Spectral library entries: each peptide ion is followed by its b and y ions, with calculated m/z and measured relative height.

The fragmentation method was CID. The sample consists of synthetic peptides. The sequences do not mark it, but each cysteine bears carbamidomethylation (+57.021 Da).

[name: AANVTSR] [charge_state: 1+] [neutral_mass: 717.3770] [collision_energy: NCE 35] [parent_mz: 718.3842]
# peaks
#1 picco 257.124: 999 (b3)
#2 picco 262.151: 257 (y2)
#3 picco 356.193: 864 (b4)
#4 picco 363.199: 297 (y3)
#5 picco 457.241: 904 (b5)
#6 picco 462.267: 526 (y4)
#7 picco 544.273: 257 (b6)
#8 picco 576.310: 391 (y5)
#9 picco 647.347: 203 (y6)
//

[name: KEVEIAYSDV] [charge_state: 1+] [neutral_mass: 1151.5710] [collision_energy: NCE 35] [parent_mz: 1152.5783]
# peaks
#1 picco 357.213: 20 (b3)
#2 picco 483.209: 20 (y4)
#3 picco 486.256: 50 (b4)
#4 picco 554.246: 20 (y5)
#5 picco 599.340: 270 (b5)
#6 picco 667.330: 30 (y6)
#7 picco 670.377: 320 (b6)
#8 picco 796.372: 20 (y7)
#9 picco 833.440: 669 (b7)
#10 picco 895.441: 20 (y8)
#11 picco 920.472: 380 (b8)
#12 picco 1024.483: 110 (y9)
#13 picco 1035.499: 999 (b9)
//

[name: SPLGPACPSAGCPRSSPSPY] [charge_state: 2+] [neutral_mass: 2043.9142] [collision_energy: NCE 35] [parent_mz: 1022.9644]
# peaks
#1 picco 355.198: 20 (b4)
#2 picco 463.219: 30 (y4)
#3 picco 523.287: 50 (b6)
#4 picco 550.251: 10 (y5)
#5 picco 681.809: 30 (y13(2+))
#6 picco 683.318: 140 (b7)
#7 picco 748.343: 10 (b15(2+))
#8 picco 761.824: 110 (y14(2+))
#9 picco 780.371: 10 (b8)
#10 picco 791.859: 10 (b16(2+))
#11 picco 793.384: 20 (y7)
#12 picco 840.385: 30 (b17(2+))
#13 picco 845.869: 420 (y16(2+))
#14 picco 867.403: 30 (b9)
#15 picco 874.380: 749 (y17(2+))
#16 picco 883.901: 200 (b18(2+))
#17 picco 890.437: 290 (y8)
#18 picco 930.922: 250 (y18(2+))
#19 picco 932.427: 70 (b19(2+))
#20 picco 938.440: 60 (b10)
#21 picco 979.448: 120 (y19(2+))
#22 picco 995.461: 30 (b11)
#23 picco 1050.467: 80 (y9)
#24 picco 1107.489: 250 (y10)
#25 picco 1155.492: 90 (b12)
#26 picco 1178.526: 100 (y11)
#27 picco 1265.558: 50 (y12)
#28 picco 1362.611: 999 (y13)
#29 picco 1408.646: 20 (b14)
#30 picco 1495.678: 20 (b15)
#31 picco 1522.641: 150 (y14)
#32 picco 1582.710: 80 (b16)
#33 picco 1593.678: 20 (y15)
#34 picco 1690.731: 70 (y16)
#35 picco 1747.753: 60 (y17)
#36 picco 1766.795: 20 (b18)
#37 picco 1860.837: 20 (y18)
//

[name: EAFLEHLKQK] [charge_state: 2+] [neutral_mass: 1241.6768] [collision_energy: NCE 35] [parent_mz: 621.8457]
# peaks
#1 picco 201.087: 78 (b2)
#2 picco 275.171: 200 (y2)
#3 picco 327.208: 33 (y5(2+))
#4 picco 348.155: 189 (b3)
#5 picco 391.730: 33 (y6(2+))
#6 picco 403.266: 166 (y3)
#7 picco 448.272: 67 (y7(2+))
#8 picco 461.239: 44 (b4)
#9 picco 484.764: 311 (b8(2+))
#10 picco 516.350: 255 (y4)
#11 picco 521.806: 999 (y8(2+))
#12 picco 548.793: 211 (b9(2+))
#13 picco 557.324: 488 (y9(2+))
#14 picco 590.282: 89 (b5)
#15 picco 653.409: 710 (y5)
#16 picco 727.341: 222 (b6)
#17 picco 782.452: 533 (y6)
#18 picco 840.425: 522 (b7)
#19 picco 895.536: 366 (y7)
#20 picco 968.520: 355 (b8)
#21 picco 1042.604: 100 (y8)
#22 picco 1096.579: 233 (b9)
//

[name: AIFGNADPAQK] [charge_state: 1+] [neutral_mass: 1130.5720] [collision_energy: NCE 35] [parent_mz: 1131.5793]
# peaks
#1 picco 443.261: 999 (y4)
#2 picco 503.261: 10 (b5)
#3 picco 558.288: 60 (y5)
#4 picco 574.298: 30 (b6)
#5 picco 629.325: 40 (y6)
#6 picco 689.325: 90 (b7)
#7 picco 743.368: 30 (y7)
#8 picco 800.390: 110 (y8)
#9 picco 857.415: 80 (b9)
#10 picco 947.458: 210 (y9)
#11 picco 985.474: 140 (b10)
//

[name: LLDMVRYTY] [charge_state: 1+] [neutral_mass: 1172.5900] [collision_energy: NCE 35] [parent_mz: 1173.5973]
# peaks
#1 picco 342.202: 10 (b3)
#2 picco 473.243: 20 (b4)
#3 picco 572.311: 20 (b5)
#4 picco 602.293: 30 (y4)
#5 picco 701.362: 30 (y5)
#6 picco 728.412: 130 (b6)
#7 picco 832.402: 999 (y6)
#8 picco 891.476: 40 (b7)
#9 picco 947.429: 80 (y7)
#10 picco 992.523: 80 (b8)
//

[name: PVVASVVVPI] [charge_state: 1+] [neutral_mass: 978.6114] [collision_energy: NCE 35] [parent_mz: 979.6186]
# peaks
#1 picco 296.197: 20 (b3)
#2 picco 367.234: 170 (b4)
#3 picco 454.266: 20 (b5)
#4 picco 553.334: 110 (b6)
#5 picco 652.403: 519 (b7)
#6 picco 751.471: 999 (b8)
#7 picco 848.524: 40 (b9)
//

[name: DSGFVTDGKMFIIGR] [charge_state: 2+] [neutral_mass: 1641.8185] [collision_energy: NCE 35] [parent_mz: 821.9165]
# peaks
#1 picco 232.140: 10 (y2)
#2 picco 260.088: 20 (b3)
#3 picco 345.224: 90 (y3)
#4 picco 407.156: 120 (b4)
#5 picco 432.760: 20 (y7(2+))
#6 picco 458.309: 110 (y4)
#7 picco 461.271: 50 (y8(2+))
#8 picco 506.225: 100 (b5)
#9 picco 518.784: 20 (y9(2+))
#10 picco 569.308: 90 (y10(2+))
#11 picco 605.377: 220 (y5)
#12 picco 607.272: 40 (b6)
#13 picco 618.842: 280 (y11(2+))
#14 picco 692.376: 150 (y12(2+))
#15 picco 720.887: 270 (y13(2+))
#16 picco 722.299: 70 (b7)
#17 picco 736.417: 410 (y6)
#18 picco 764.403: 969 (y14(2+))
#19 picco 779.321: 40 (b8)
#20 picco 864.512: 90 (y7)
#21 picco 907.416: 40 (b9)
#22 picco 921.534: 769 (y8)
#23 picco 1036.561: 420 (y9)
#24 picco 1038.456: 100 (b10)
#25 picco 1137.609: 999 (y10)
#26 picco 1185.525: 50 (b11)
#27 picco 1236.677: 280 (y11)
#28 picco 1298.609: 60 (b12)
#29 picco 1411.693: 50 (b13)
#30 picco 1468.714: 20 (b14)
//

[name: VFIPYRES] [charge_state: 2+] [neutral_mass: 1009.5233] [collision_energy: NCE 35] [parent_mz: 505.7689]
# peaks
#1 picco 247.144: 470 (b2)
#2 picco 277.632: 20 (y4(2+))
#3 picco 326.158: 20 (y5(2+))
#4 picco 360.228: 360 (b3)
#5 picco 382.701: 180 (y6(2+))
#6 picco 391.194: 10 (y3)
#7 picco 453.248: 10 (b7(2+))
#8 picco 456.235: 50 (y7(2+))
#9 picco 457.281: 40 (b4)
#10 picco 554.257: 10 (y4)
#11 picco 620.344: 20 (b5)
#12 picco 651.310: 999 (y5)
#13 picco 764.394: 210 (y6)
//

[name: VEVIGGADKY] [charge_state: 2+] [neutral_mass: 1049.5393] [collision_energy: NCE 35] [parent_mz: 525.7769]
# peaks
#1 picco 182.081: 519 (y1)
#2 picco 229.118: 380 (b2)
#3 picco 310.176: 30 (y2)
#4 picco 328.187: 260 (b3)
#5 picco 362.187: 10 (y7(2+))
#6 picco 411.721: 729 (y8(2+))
#7 picco 425.203: 20 (y3)
#8 picco 435.240: 669 (b9(2+))
#9 picco 441.271: 30 (b4)
#10 picco 476.243: 30 (y9(2+))
#11 picco 496.240: 20 (y4)
#12 picco 498.292: 240 (b5)
#13 picco 555.314: 10 (b6)
#14 picco 610.283: 10 (y6)
#15 picco 723.367: 699 (y7)
#16 picco 741.378: 210 (b8)
#17 picco 822.436: 330 (y8)
#18 picco 869.473: 999 (b9)
//

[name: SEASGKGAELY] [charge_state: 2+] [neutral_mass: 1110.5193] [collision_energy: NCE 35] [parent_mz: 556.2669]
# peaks
#1 picco 182.081: 340 (y1)
#2 picco 217.082: 340 (b2)
#3 picco 288.119: 130 (b3)
#4 picco 295.165: 240 (y2)
#5 picco 344.667: 40 (b8(2+))
#6 picco 375.151: 110 (b4)
#7 picco 409.188: 40 (b9(2+))
#8 picco 424.208: 50 (y3)
#9 picco 432.173: 20 (b5)
#10 picco 448.230: 70 (y9(2+))
#11 picco 465.730: 519 (b10(2+))
#12 picco 495.245: 10 (y4)
#13 picco 512.751: 10 (y10(2+))
#14 picco 560.267: 20 (b6)
#15 picco 680.361: 30 (y6)
#16 picco 688.326: 150 (b8)
#17 picco 737.383: 210 (y7)
#18 picco 817.369: 509 (b9)
#19 picco 824.415: 290 (y8)
#20 picco 895.452: 649 (y9)
#21 picco 930.453: 999 (b10)
//

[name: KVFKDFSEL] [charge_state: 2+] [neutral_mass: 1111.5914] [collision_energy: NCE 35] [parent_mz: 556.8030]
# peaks
#1 picco 228.171: 30 (b2)
#2 picco 261.145: 20 (y2)
#3 picco 348.177: 20 (y3)
#4 picco 375.239: 70 (b3)
#5 picco 426.734: 50 (b7(2+))
#6 picco 491.256: 999 (b8(2+))
#7 picco 495.245: 40 (y4)
#8 picco 503.334: 50 (b4)
#9 picco 610.272: 10 (y5)
#10 picco 618.361: 40 (b5)
#11 picco 738.367: 60 (y6)
#12 picco 765.429: 60 (b6)
#13 picco 852.461: 70 (b7)
#14 picco 885.435: 380 (y7)
#15 picco 981.504: 60 (b8)
#16 picco 984.504: 300 (y8)
//

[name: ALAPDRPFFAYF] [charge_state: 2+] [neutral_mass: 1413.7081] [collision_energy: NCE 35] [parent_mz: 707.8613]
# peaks
#1 picco 256.166: 50 (b3)
#2 picco 329.150: 320 (y2)
#3 picco 400.187: 40 (y3)
#4 picco 468.245: 20 (b5)
#5 picco 508.272: 70 (b9(2+))
#6 picco 543.790: 260 (b10(2+))
#7 picco 547.255: 50 (y4)
#8 picco 580.282: 849 (y9(2+))
#9 picco 615.801: 490 (y10(2+))
#10 picco 624.346: 320 (b6)
#11 picco 625.322: 999 (b11(2+))
#12 picco 672.343: 20 (y11(2+))
#13 picco 694.324: 10 (y5)
#14 picco 791.376: 70 (y6)
#15 picco 868.468: 100 (b8)
#16 picco 947.477: 40 (y7)
#17 picco 1015.536: 210 (b9)
#18 picco 1062.504: 30 (y8)
#19 picco 1086.573: 809 (b10)
#20 picco 1159.557: 320 (y9)
#21 picco 1230.594: 80 (y10)
#22 picco 1249.636: 80 (b11)
//